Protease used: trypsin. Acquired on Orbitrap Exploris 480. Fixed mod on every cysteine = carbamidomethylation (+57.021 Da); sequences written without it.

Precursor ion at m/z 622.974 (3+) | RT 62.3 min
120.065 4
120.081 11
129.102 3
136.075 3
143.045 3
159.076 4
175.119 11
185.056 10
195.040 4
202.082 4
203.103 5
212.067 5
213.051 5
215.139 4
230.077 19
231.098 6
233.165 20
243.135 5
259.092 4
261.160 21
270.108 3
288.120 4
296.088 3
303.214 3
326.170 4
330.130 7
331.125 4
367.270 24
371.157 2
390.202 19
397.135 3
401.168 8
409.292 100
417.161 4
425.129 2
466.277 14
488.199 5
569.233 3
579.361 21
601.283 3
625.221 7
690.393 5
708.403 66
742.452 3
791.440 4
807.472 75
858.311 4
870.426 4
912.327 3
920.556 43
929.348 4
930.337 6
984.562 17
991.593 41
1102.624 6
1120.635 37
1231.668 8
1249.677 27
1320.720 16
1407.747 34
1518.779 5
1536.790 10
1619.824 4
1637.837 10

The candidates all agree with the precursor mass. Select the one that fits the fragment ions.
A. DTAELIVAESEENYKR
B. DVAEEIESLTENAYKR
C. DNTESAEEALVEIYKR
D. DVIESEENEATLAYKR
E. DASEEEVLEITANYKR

C

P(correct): 0.99
Peak assignments: 136.075 = Imm-Y, 159.076 = int. SA, 175.119 = y1, 202.082 = a2, 203.103 = int. TE-CO, 212.067 = b2-H2O, 213.051 = b2-NH3, 215.139 = int. EI-CO, 230.077 = b2, 231.098 = int. TE, 243.135 = int. EI, 259.092 = int. EE, 270.108 = int. ESA-H2O, 288.120 = int. ESA, 303.214 = y2, 330.130 = int. AEE, 331.125 = b3, 401.168 = int. AEEA, 417.161 = int. ESAE, 466.277 = y3, 579.361 = y4, 690.393 = y5-H2O, 708.403 = y5, 807.472 = y6, 858.311 = b8-H2O, 920.556 = y7, 929.348 = b9-H2O, 930.337 = b9-NH3, 991.593 = y8, 1102.624 = y9-H2O, 1120.635 = y9, 1231.668 = y10-H2O, 1249.677 = y10, 1320.720 = y11, 1407.747 = y12, 1518.779 = y13-H2O, 1536.790 = y13, 1619.824 = y14-H2O, 1637.837 = y14